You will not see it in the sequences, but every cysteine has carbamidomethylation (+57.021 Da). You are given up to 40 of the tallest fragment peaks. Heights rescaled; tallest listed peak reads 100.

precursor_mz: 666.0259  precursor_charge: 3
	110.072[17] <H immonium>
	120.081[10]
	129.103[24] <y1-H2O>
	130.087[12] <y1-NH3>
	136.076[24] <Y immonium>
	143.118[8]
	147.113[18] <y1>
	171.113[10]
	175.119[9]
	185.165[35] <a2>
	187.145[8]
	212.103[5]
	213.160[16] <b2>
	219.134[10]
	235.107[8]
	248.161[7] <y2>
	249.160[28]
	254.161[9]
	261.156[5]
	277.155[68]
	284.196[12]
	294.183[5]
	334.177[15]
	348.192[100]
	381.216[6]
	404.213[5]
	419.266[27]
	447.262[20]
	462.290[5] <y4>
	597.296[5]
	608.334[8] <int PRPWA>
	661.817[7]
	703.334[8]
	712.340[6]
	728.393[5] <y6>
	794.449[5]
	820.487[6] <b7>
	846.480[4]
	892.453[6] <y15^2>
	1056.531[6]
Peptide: LVPRPWAVEGYHETITK, probability 90%
Modifications: none; Formula: C93H142N24O25; Theoretical neutral mass: 1995.0578 Da; Backbone bonds with an ion: 6 of 16; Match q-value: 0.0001; Protein match: Synaptojanin-1 (dot, Q7SFD6); Residues: 656-672; Organism: Neurospora crassa

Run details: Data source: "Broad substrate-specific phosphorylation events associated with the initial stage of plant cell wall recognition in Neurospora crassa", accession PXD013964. The biological material was derived from Neurospora crassa. Conditions of this sample: strain: FGSC 2489; genotype: wild type; medium: Vogel's salts, pre-grown on 2% sucrose; treatment: D-galacturonic acid + L-rhamnose; dose: 1 mM each; time: 2 minute. Proteins were digested with trypsin. The mass spectrometer was Q Exactive.